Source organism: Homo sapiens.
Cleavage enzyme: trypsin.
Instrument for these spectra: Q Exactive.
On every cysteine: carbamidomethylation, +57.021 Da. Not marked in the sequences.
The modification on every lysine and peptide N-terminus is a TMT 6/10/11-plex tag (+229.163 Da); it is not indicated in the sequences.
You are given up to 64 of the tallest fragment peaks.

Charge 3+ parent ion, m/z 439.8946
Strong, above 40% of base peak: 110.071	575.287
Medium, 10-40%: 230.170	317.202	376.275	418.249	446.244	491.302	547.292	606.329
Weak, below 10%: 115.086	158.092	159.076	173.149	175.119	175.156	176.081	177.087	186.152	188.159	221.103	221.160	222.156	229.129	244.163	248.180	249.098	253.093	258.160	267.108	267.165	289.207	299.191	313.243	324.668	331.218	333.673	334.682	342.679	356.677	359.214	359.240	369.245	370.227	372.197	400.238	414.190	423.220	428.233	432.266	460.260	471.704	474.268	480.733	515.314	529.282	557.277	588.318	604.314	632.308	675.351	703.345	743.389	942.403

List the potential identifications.
SEEHN[+0.9840]DK (very high, 99%)

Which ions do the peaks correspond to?
m/z 110.071: Imm-H
m/z 230.170: tag ion
m/z 249.098: int EH-H2O
m/z 253.093: int HN[+0.9840]
m/z 267.108: int EH
m/z 289.207: a1
m/z 317.202: b1
m/z 356.677: b4++
m/z 372.197: y4++
m/z 376.275: y1
m/z 414.190: b5++
m/z 418.249: a2
m/z 428.233: b2-H2O
m/z 446.244: b2
m/z 471.704: b6++
m/z 491.302: y2
m/z 547.292: a3
m/z 557.277: b3-H2O
m/z 575.287: b3
m/z 588.318: y3-H2O
m/z 606.329: y3
m/z 743.389: y4
m/z 942.403: b6

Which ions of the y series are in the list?
y1, y2, y3 and y4.

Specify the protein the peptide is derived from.
Arginine/serine-rich coiled-coil protein 2 (RSRC2, Q7L4I2), residues 85 to 91.

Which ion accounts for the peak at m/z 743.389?
Peak at m/z 743.389, assigned y4: the last 4 residues (HNDK), charge 1+.

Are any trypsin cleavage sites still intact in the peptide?
Count: 0.